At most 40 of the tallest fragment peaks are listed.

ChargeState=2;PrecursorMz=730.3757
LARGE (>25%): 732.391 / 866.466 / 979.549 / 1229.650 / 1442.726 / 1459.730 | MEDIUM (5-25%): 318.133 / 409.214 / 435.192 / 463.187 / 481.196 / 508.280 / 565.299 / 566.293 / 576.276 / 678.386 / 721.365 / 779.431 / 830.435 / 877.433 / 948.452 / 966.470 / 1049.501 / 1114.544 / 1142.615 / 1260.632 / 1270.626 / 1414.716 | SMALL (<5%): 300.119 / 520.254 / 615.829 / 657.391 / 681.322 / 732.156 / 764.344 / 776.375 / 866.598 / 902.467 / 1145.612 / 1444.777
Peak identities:
* 409.214 = y3
* 508.280 = y4
* 565.299 = y5
* 678.386 = y6
* 779.431 = y7
* 866.466 = y8
* 979.549 = y9
* 1142.615 = y10
* 1229.650 = y11
* 318.133 = b3
* 481.196 = b4
* 681.322 = b6
* 300.119 = b3-H2O
* 463.187 = b4-H2O
* 576.276 = b5-H2O
* 764.344 = b7-H2O
* 877.433 = b8-H2O
* 721.365 = parent-H2O++
Proposed peptides:
#1 TESYISTIGVDFK (0.99)
PTMs: none
Formula: C66H102N14O23
Precursor mass error: +8.6 ppm
Bond coverage: 9 of 12
Neutral mass: 1458.737 Da
Stretches of unproven order: T1-E2, D11-K13

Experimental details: The sample was sourced from Phytophthora nicotianae. Experimental condition: material: zoospore flagella membrane fraction; time: zoospore stage; medium: V8 liquid medium, then 2% water agar for 7 days, zoospores released in water; extract: membrane-enriched (Mem-PER), SDS-PAGE gel band in-gel tryptic digest. The proteins underwent trypsin digestion. Measurements were performed with timsTOF Pro as the instrument.